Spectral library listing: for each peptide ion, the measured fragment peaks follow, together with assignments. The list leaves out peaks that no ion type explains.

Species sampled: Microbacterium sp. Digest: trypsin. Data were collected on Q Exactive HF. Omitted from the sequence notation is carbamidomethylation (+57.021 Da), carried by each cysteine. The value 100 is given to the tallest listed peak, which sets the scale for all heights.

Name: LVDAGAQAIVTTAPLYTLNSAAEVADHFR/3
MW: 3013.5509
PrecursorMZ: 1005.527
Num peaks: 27
211.144 38 internal PL
213.160 58 b2
244.093 38 internal DAG
257.124 24 internal GAQ
313.187 31 internal QAI
315.130 54 internal DAGA
322.188 22 y2
374.209 23 internal PLY
428.209 28 y7-H2O++
459.246 100 y3
527.284 22 b6
574.273 21 y4
645.310 43 y5
726.380 51 b8
744.384 38 y6
839.464 18 b9
873.422 30 y7
944.457 46 y8
1015.502 39 y9
1102.531 52 y10
1216.578 65 y11
1217.579 82 y11 M+1
1329.657 43 y12
1430.704 57 y13
1431.702 76 y13 M+1
1593.758 26 y14
1803.921 82 y16
Estimated confidence: 0.99